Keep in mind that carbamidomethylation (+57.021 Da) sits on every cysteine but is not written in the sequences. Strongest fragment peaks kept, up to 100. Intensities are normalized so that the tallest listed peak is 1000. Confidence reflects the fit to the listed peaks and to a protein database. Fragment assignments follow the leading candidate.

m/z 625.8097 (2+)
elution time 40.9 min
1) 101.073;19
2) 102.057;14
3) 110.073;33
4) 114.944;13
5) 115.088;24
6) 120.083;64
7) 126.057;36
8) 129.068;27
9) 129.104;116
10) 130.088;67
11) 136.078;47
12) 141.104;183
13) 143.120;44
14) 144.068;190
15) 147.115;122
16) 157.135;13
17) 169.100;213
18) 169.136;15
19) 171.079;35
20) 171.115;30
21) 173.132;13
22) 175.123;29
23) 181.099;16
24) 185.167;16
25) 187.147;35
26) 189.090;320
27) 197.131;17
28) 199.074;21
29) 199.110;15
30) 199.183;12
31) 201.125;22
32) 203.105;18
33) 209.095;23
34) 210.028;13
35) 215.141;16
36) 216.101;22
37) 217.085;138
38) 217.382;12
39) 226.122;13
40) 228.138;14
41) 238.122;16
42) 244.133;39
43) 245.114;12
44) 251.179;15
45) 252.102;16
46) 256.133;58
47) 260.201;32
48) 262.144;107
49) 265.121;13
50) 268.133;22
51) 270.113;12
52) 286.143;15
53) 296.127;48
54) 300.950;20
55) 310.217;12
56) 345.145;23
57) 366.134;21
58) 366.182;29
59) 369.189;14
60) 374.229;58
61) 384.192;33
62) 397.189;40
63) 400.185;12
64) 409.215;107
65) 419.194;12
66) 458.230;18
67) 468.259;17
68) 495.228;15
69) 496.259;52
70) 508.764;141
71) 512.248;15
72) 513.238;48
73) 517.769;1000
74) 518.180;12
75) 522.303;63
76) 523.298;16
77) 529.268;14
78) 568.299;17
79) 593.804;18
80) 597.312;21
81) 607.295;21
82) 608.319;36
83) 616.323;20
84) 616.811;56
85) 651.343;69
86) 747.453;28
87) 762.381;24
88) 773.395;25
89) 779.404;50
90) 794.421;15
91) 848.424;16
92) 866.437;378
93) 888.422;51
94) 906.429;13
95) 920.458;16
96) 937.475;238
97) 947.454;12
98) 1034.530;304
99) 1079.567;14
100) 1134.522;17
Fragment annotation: 147.12: y1, 262.14: y2, 409.22: y3, 522.30: y4, 651.34: y5, 779.40: y6, 866.44: y7, 937.48: y8, 1034.53: y9, 517.77: y9²⁺, 568.30: y10²⁺, 217.09: b2, 129.10: y1-H2O, 130.09: y1-NH3, 244.13: y2-H2O, 245.11: y2-NH3, 762.38: y6-NH3, 848.42: y7-H2O, 508.76: y9-H2O²⁺, 199.07: b2-H2O, 296.13: b3-H2O, 189.09: a2, 286.14: a3, 141.10: int. PA-CO, 169.10: int. PA, 171.12: int. TP-CO, 181.10: int. TP-H2O, 199.11: int. TP, 216.10: int. SQ, 238.12: int. PAS-H2O, 256.13: int. PAS, 345.15: int. SQE, 384.19: int. PASQ, 458.23: int. SQEL, 513.24: int. PASQE, 101.07: imm Q, 102.06: imm E, 120.08: imm F
Peptide call: DTPASQELFDK
How sure: near certain, 99%
Other possibilities: nothing close
Chemical formula: C54H83N13O21 | Mass error: +17.7 ppm | Organism: Brochothrix thermosphacta | Order taken from the database: none

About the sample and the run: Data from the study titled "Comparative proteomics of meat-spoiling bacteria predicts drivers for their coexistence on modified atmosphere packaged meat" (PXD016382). Recorded for this sample: material: bacterial cells; medium: meat simulation medium; time: exponential growth phase. Digestion was done with trypsin. Mass spectrometer: Q Exactive HF-X. Fragmentation method: HCD.